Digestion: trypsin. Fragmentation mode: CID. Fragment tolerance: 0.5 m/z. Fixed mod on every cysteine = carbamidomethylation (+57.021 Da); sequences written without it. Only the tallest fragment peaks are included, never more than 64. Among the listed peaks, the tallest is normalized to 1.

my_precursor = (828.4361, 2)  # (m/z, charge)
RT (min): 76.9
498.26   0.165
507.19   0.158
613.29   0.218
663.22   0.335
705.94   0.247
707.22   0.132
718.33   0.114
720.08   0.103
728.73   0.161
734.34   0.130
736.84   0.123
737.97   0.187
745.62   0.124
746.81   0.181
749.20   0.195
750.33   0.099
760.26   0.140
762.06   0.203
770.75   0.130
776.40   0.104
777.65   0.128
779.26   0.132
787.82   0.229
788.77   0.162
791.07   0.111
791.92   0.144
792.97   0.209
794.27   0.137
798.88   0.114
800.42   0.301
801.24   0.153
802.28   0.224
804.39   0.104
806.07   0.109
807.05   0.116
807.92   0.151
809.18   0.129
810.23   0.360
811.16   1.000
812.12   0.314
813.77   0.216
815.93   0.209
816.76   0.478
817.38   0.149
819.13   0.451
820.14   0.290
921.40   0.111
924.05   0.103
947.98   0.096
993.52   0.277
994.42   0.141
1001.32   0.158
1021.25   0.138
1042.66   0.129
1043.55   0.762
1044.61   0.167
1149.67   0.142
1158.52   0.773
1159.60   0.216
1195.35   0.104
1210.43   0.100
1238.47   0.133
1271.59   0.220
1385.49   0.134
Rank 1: GVEVLDPLGLGVMDNK
Confidence: secure, 99%
Calculated mass: 1654.8600 Da; Intensity explained: 33%; Backbone bonds with an ion: 7 of 15; Observed mass: 1654.858 Da; Residues the ladder does not order: V2-V4, P7-G9, G11-V12, M13-K16
What each peak is:
y4: 507.19
y6: 663.22
y7: 776.40
y10: 1043.55
y11: 1158.52
y12: 1271.59
y15++: 800.42
b5: 498.26
b6: 613.29
b10: 993.52
b12: 1149.67
p-H2O++: 819.13
b10 iso1: 994.42
y10 iso1: 1044.61
y11 iso1: 1159.60